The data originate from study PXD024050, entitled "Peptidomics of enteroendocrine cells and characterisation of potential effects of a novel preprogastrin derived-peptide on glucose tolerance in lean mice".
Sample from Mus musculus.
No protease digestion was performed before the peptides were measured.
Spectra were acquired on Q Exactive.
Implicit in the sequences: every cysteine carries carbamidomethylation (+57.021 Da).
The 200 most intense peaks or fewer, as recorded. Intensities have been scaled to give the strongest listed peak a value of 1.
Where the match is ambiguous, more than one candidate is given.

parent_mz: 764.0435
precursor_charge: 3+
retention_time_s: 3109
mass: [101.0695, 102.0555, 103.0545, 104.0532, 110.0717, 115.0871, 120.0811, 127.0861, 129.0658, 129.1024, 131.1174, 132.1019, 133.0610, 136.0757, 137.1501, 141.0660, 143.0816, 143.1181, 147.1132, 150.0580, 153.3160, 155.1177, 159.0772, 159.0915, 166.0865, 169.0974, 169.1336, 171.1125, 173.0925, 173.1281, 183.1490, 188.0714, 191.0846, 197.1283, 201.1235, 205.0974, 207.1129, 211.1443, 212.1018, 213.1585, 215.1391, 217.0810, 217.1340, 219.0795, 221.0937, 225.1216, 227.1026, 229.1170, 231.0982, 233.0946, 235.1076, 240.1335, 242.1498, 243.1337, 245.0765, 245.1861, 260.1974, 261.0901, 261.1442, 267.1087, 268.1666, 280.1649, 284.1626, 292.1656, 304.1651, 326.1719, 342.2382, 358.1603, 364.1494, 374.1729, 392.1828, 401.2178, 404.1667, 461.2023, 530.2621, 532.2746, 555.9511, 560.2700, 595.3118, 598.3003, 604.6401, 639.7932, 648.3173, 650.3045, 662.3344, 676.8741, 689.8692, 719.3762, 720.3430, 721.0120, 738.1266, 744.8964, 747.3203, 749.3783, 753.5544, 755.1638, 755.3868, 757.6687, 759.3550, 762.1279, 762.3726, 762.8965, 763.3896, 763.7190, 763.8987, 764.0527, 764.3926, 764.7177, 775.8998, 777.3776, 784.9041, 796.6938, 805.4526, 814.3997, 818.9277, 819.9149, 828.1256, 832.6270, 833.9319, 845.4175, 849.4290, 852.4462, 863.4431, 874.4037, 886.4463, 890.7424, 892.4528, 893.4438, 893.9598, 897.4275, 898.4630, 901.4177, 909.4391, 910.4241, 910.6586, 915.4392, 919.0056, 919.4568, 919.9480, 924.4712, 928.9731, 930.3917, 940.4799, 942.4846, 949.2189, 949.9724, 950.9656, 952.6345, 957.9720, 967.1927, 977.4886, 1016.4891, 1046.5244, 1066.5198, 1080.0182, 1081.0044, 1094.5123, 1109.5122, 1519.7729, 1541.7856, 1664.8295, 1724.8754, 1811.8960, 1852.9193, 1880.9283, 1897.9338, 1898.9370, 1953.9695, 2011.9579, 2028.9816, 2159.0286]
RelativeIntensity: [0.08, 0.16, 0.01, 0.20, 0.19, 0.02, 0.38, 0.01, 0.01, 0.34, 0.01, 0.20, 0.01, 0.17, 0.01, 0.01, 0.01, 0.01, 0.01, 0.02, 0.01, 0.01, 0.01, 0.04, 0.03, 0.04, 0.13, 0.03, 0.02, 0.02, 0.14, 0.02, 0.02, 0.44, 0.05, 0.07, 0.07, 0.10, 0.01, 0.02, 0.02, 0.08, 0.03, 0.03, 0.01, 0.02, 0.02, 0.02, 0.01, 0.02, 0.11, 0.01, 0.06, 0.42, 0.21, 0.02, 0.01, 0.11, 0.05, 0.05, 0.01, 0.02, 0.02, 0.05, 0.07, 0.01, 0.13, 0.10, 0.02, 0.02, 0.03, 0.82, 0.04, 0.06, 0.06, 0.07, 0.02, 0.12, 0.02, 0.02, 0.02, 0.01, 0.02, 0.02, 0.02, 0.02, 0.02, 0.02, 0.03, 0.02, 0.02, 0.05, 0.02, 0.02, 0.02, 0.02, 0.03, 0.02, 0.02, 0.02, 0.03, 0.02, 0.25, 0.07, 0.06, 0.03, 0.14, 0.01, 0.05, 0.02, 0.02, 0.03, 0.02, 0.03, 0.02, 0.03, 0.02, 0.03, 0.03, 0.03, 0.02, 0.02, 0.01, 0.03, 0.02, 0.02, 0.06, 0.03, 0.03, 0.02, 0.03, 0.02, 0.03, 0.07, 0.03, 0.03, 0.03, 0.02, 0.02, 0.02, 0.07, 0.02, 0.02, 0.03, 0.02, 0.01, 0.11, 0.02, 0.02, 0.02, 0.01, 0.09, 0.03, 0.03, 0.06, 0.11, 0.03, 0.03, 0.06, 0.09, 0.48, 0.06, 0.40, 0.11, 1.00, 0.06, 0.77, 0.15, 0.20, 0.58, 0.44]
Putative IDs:
* DEIYKQKMGRTSLNFSMEL, 90%
Modified residues: none; Formula: C99H160N26O32S2; Calculated monoisotopic mass: 2289.1133 Da; Precursor mass error: -2.0 ppm; Explained intensity: 46%; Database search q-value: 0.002; From protein: Sulfotransferase 1C2 (Sult1c2, Q9D939); Residues: 278-296; Observed mass: 2289.109 Da; Order not fixed by the main ion series: D1-E2, Y4-Q6, K7-L13
Marked peaks: 1880.9283: b16-H2O | 1898.9370: b16 | 1664.8295: b14 | 2159.0286: b18 | 243.1337: y2-H2O | 1811.8960: b15 | 120.0811: F immonium | 245.0765: b2 | 132.1019: y1 | 104.0532: M immonium | 2011.9579: b17-H2O | 136.0757: Y immonium | 102.0555: E immonium | 235.1076: FS internal | 261.0901: ME internal | 358.1603: b3 | 101.0695: Q immonium | 217.0810: a2 | 207.1129: FS-CO internal | 461.2023: y4-H2O | 1080.0182: b18²⁺ | 261.1442: y2 | 292.1656: YK internal | 775.8998: b13²⁺ | 201.1235: SL internal | 392.1828: y3 | 219.0795: SM internal | 233.0946: ME-CO internal | 191.0846: SM-CO internal | 957.9720: y16-H2O²⁺ | 759.3550: b6-H2O | 173.1281: SL-CO internal | 749.3783: a6 | 777.3776: b6 | 374.1729: y3-H2O | 949.9724: b16²⁺